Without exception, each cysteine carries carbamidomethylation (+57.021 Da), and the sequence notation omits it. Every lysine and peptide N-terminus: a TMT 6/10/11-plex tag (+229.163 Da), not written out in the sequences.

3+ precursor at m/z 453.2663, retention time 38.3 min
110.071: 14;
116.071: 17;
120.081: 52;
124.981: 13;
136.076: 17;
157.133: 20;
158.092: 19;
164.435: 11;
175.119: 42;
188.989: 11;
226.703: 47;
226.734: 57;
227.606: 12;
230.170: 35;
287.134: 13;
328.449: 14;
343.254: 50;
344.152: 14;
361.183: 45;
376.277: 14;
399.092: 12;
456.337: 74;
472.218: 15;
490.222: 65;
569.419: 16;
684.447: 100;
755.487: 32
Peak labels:
y1-NH3 158.092
y1 175.119
tag ion 230.170
y2-NH3 287.134
b1 343.254
y3-NH3 344.152
y3 361.183
b2 456.337
y4-H2O 472.218
y4 490.222
b3 569.419
b4 684.447
b5 755.487
Ranking: {"LLLDAIEGER": "99%"}
Mods: only the fixed ones
Formula: C57[13C]4H105N14[15N]O19
Monoisotopic mass: 1356.7816 Da
Measured neutral mass: 1356.777 Da

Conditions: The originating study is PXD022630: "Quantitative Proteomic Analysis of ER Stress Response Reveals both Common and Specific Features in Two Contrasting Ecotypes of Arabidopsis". Organism: Arabidopsis thaliana. Conditions of this sample: material: whole seedlings. The protein sample was treated with trypsin for digestion. These are HCD spectra acquired on Q Exactive.